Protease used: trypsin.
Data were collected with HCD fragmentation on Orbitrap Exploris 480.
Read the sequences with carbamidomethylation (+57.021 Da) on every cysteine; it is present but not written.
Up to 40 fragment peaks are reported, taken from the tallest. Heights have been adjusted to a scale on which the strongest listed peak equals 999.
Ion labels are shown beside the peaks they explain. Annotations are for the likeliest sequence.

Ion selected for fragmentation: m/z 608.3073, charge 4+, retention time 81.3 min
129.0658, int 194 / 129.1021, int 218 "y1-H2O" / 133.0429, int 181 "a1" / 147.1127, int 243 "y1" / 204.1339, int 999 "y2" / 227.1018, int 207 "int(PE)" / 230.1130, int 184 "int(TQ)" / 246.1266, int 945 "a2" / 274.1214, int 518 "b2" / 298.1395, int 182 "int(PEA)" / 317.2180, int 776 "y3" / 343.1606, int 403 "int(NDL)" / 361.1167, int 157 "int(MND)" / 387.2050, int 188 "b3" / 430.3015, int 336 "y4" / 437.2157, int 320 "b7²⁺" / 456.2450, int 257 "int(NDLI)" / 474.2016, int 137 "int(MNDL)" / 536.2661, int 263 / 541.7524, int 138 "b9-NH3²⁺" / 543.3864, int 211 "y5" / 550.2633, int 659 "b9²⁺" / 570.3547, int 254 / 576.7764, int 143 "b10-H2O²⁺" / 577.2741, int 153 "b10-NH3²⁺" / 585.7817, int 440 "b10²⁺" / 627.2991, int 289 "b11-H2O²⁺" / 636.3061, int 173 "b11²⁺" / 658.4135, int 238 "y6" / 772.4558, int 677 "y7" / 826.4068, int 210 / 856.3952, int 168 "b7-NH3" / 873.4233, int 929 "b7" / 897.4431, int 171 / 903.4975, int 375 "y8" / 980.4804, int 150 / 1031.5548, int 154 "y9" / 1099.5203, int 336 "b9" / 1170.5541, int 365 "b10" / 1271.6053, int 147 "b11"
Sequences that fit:
- CLLTRDNPEATQQMNDLIIGK (0.99)
Chemical formula: C101H172N30O35S2; Mass error: -1.7 ppm; Explained intensity: 91%; Bonds covered: 15 of 20